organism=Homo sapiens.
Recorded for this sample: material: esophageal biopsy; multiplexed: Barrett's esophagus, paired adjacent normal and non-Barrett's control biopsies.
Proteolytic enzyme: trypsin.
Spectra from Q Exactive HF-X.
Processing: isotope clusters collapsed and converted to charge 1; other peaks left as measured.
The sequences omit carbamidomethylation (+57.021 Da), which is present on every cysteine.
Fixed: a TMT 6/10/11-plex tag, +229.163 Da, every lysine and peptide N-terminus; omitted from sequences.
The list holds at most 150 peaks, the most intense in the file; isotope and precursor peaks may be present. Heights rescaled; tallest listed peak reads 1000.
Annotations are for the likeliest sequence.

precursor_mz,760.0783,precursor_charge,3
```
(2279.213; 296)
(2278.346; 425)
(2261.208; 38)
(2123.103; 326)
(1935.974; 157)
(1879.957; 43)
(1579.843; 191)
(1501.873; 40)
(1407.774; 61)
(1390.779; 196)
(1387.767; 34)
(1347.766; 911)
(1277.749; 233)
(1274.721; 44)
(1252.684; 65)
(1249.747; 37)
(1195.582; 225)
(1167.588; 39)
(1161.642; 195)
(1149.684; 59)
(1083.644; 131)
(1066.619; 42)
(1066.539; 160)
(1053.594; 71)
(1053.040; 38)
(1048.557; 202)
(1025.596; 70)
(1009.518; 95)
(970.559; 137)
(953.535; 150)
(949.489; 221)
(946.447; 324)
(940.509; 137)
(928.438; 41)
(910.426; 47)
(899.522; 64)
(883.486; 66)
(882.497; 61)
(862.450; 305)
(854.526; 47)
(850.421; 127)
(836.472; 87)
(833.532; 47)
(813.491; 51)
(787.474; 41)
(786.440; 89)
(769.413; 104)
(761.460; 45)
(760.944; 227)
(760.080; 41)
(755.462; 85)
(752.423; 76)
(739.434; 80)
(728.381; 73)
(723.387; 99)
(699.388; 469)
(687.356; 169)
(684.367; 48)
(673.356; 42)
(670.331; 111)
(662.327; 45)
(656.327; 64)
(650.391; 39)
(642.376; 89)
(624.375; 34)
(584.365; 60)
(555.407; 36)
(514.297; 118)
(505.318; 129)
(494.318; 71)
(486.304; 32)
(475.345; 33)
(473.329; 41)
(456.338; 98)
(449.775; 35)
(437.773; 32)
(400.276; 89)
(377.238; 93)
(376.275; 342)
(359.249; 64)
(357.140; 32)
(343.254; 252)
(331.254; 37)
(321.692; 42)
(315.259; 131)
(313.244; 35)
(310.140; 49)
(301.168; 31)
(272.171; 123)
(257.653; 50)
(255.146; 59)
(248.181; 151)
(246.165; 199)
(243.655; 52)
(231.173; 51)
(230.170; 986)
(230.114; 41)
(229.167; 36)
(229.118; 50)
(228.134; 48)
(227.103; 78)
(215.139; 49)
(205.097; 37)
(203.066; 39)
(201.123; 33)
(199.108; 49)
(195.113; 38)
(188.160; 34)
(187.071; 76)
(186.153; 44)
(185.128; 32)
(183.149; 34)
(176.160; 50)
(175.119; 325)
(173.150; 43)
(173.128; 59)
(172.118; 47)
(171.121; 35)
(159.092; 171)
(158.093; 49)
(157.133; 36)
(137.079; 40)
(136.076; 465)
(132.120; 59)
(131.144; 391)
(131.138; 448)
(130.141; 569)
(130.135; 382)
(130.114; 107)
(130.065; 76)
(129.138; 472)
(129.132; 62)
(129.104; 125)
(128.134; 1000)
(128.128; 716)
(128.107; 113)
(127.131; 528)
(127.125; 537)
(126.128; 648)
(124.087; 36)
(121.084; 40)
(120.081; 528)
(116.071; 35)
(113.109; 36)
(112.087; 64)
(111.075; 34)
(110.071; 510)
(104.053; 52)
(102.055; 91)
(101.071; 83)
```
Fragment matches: 175.119 -> y1, 272.171 -> y2, 673.356 -> y5, 786.440 -> y6, 899.522 -> y7, 970.559 -> y8, 1083.644 -> y9, 1579.843 -> y13, 1935.974 -> y17, 343.254 -> b1, 400.276 -> b2, 584.365 -> b4, 699.388 -> b5, 862.450 -> b6, 1009.518 -> b7, 1066.539 -> b8, 1195.582 -> b9, 158.093 -> y1-17, 255.146 -> y2-17, 656.327 -> y5-17, 769.413 -> y6-17, 882.497 -> y7-17, 953.535 -> y8-17, 1066.619 -> y9-17, 1252.684 -> y11-17, 315.259 -> a1, 1167.588 -> a9, 760.080 -> prec(3+), 357.140 -> int(GPSD), 102.055 -> imm. E, 104.053 -> imm. M, 112.087 -> imm. R-17, 120.081 -> imm. F, 136.076 -> imm. Y, 230.170 -> intact tag, 126.128 -> tag reporter, 127.125 -> tag reporter, 127.131 -> tag reporter, 128.128 -> tag reporter, 128.134 -> tag reporter, 129.132 -> tag reporter, 129.138 -> tag reporter, 130.135 -> tag reporter, 130.141 -> tag reporter, 131.138 -> tag reporter, 131.144 -> tag reporter, 121.084 -> imm. F M+1, 137.079 -> imm. Y M+1, 231.173 -> intact tag M+1
Candidate: LGPSDYFGEIALLMNRPR - 0.99
Elemental formula: C100[13C]4H165N26[15N]O28S; Matched intensity: 54%; Source protein: cAMP-dependent protein kinase type I-alpha regulatory subunit (PRKAR1A, P10644); Measured neutral mass: 2277.213 Da